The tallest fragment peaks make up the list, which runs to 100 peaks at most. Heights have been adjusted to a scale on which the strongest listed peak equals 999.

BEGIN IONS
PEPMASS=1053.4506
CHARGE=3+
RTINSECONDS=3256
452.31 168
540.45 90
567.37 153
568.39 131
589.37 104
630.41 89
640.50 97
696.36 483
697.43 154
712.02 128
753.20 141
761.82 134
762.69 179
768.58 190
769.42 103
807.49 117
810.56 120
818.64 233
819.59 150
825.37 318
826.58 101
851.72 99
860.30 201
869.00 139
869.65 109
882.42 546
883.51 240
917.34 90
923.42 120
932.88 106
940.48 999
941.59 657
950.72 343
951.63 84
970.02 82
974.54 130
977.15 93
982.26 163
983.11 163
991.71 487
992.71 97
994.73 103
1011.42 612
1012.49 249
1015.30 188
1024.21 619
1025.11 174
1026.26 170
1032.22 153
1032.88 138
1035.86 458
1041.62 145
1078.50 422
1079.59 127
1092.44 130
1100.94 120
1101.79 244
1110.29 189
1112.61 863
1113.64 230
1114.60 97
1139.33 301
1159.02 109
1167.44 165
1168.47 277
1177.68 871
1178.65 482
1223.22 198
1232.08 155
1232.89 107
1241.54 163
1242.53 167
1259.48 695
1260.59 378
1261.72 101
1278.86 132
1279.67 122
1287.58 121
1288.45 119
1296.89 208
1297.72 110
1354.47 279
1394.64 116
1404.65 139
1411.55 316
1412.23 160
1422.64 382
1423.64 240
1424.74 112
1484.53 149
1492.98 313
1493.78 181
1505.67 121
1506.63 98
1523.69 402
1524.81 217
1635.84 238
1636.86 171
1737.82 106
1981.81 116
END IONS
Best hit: VDHTDAENPVVTDEITYM(ox)TADEEDNYR (confident, 99%)
Formula: C131H196N34O55S
Monoisotopic mass: 3157.3306 Da
Share of listed intensity explained: 63%
Protein match: DNA-directed RNA polymerase subunit beta (rpoB, A0A1M5ZRY5)
Residues: 577-603
Taxon: Butyrivibrio fibrisolvens
Observed mass: 3157.330 Da
Residues whose order the peaks leave open: V1-N8, P9-V10, T12-E14
Interpreted peaks: 940.48 -> y7+, 1177.68 -> b11+, 1112.61 -> y9+, 1259.48 -> y10+, 941.59 -> y7+ 13C, 1024.21 -> b18++, 1011.42 -> y8+, 882.42 -> b8+, 991.71 -> y16++, 696.36 -> y5+, 1178.65 -> b11+ 13C, 1078.50 -> b10+, 1523.69 -> y12+, 1422.64 -> y11+, 950.72 -> b17++, 825.37 -> y6+, 1411.55 -> b25++, 1492.98 -> b26++, 1139.33 -> y19++, 1012.49 -> y8+ 13C, 1423.64 -> y11+ 13C, 1635.84 -> b15+, 818.64 -> b15++, 1113.64 -> y9+ 13C, 1524.81 -> y12+ 13C, 1296.89 -> b23++, 1223.22 -> b22-H2O++, 1110.29 -> b20++, 1636.86 -> b15+ 13C, 452.31 -> y3+, 1242.53 -> y10-NH3+, 1167.44 -> b21++, 1241.54 -> y10-H2O+, 1232.08 -> b22++, 567.37 -> y4+, 869.00 -> b16++, 761.82 -> b14++, 712.02 -> y11++, 1079.59 -> b10+ 13C, 1505.67 -> y12-H2O+ or b14-NH3+, 923.42 -> y7-NH3+, 1981.81 -> y16+, 589.37 -> b11++, 630.41 -> y10++

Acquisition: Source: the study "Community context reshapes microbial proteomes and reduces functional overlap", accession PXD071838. Protease: trypsin. Fragmentation method: CID. The fragment scans are low resolution (about ±0.5 m/z).